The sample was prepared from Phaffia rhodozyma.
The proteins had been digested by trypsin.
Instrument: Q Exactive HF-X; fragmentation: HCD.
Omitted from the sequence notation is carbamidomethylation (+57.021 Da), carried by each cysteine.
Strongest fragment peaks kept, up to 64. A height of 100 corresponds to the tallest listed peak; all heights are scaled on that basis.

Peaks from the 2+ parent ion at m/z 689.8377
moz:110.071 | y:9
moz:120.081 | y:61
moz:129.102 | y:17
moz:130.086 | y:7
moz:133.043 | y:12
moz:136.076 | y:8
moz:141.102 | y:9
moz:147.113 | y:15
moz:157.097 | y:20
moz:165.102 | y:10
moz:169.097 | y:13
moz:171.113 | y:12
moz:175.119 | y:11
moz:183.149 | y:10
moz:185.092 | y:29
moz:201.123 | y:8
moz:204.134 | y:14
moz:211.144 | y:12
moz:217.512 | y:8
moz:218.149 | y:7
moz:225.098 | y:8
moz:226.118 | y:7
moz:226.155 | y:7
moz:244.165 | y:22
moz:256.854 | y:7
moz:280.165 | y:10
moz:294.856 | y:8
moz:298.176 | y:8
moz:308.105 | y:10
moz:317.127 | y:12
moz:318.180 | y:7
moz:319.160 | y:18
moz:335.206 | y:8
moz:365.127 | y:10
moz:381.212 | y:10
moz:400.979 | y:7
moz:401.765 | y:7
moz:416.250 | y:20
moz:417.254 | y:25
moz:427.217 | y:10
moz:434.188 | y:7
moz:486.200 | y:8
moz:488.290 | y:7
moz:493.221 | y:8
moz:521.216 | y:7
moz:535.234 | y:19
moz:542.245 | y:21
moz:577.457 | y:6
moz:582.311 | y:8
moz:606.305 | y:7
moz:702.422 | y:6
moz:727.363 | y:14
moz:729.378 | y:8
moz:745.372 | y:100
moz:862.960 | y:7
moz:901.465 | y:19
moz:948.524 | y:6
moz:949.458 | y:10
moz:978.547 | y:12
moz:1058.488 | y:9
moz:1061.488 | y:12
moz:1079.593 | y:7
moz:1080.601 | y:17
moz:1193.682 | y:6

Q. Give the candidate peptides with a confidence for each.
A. LGFCGVPITDN[Deamidated]GK
How sure: firm

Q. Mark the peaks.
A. 120.081: imm F; 129.102: y1-H2O; 130.086: y1-NH3; 133.043: imm C(cam); 147.113: y1; 171.113: b2; 204.134: y2; 317.127: CGV internal; 318.180: b3; 319.160: y3; 365.127: GFC internal; 427.217: PITD internal; 434.188: y4; 535.234: b5; 542.245: PITDN[Deamidated] internal; 727.363: y7-H2O; 745.372: y7; 901.465: y9; 1061.488: y10

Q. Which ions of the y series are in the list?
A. y1, y2, y3, y4, y7, y9 and y10.

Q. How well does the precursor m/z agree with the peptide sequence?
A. Referenced to the computed m/z of 689.8372, the error is +0.7 ppm.

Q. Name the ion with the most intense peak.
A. The peak at m/z 745.372 belongs to y7, i.e. the last 7 residues (PITDNGK), charge 1+.